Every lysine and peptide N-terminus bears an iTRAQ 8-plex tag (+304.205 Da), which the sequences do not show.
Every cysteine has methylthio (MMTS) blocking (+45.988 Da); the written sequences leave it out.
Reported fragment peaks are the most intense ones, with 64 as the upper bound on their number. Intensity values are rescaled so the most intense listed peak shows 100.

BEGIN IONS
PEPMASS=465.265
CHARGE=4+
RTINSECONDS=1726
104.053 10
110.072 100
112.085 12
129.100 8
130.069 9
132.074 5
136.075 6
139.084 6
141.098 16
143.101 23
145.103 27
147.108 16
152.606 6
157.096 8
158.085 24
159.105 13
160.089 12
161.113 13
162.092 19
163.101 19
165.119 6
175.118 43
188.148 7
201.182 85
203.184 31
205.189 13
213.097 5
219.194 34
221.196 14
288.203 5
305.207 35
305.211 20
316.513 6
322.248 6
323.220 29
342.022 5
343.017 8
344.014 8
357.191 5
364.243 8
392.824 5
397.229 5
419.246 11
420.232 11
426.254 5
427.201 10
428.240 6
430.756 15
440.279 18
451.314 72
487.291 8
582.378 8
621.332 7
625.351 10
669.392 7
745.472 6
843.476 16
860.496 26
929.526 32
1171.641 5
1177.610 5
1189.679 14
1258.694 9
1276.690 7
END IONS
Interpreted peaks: 104.053 (immonium M) | 305.211 (cleaved tag) | 316.513 (b5³⁺) | 397.229 (b7³⁺) | 430.756 (b4²⁺) | 451.314 (y1) | 621.332 (y8²⁺) | 669.392 (y3) | 745.472 (b3) | 843.476 (b4-NH3) | 860.496 (b4) | 929.526 (b5-H2O) | 1171.641 (b7-H2O) | 1189.679 (b7) | 1258.694 (b8-H2O) | 1276.690 (b8)
Rank 1: RRQDSLESMK (confidence 99%)
Elemental formula: C63[13C]14H136N24[15N]2O24S | Calculated mass: 1857.0352 Da | Backbone bonds with an ion: 7 of 9 | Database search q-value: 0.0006 | Protein match: Desmoplakin (DSP, P15924) | Position in protein: 907-916 | Neutral mass: 1857.031 Da

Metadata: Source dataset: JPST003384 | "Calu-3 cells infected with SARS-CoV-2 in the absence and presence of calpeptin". Biological source: Homo sapiens. The digestion used trypsin. Spectra from TripleTOF 5600.